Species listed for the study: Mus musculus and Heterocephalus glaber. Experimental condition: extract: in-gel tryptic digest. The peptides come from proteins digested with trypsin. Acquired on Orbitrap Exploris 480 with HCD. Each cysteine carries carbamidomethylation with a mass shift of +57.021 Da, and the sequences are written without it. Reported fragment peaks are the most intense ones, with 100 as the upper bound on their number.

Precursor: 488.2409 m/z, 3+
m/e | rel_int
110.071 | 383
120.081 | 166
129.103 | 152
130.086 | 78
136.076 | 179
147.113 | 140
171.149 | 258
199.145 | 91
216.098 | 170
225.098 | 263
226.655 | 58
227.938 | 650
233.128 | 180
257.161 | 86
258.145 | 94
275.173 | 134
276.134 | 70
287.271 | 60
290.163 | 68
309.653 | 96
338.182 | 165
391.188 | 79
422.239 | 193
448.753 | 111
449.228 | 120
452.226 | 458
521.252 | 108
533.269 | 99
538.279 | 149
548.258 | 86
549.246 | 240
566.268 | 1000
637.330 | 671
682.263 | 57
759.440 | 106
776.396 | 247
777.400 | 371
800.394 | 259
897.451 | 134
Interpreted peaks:
147.11,y1 +K
275.17,y2 +Q
422.24,y3 +F
637.33,y5 +SQ
800.39,y6 +Y
897.45,y7 +P
449.23,y7^2
225.10,b2 +HS
338.18,b3 +I
452.23,b4 +N
566.27,b5 +N
129.10,y1-H2O
130.09,y1-NH3
257.16,y2-H2O
258.15,y2-NH3
533.27,y4-NH3
548.26,b5-H2O
549.25,b5-NH3
216.10,int SQ
276.13,int QF
110.07,imm H
120.08,imm F
136.08,imm Y
Peptide: HSINNPYSQFQK (almost certain, 99%)
Elemental formula: C65H95N19O20
Precursor mass error: +0.5 ppm
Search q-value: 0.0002
Order not shown by the fragments: H1-S2, S8-Q9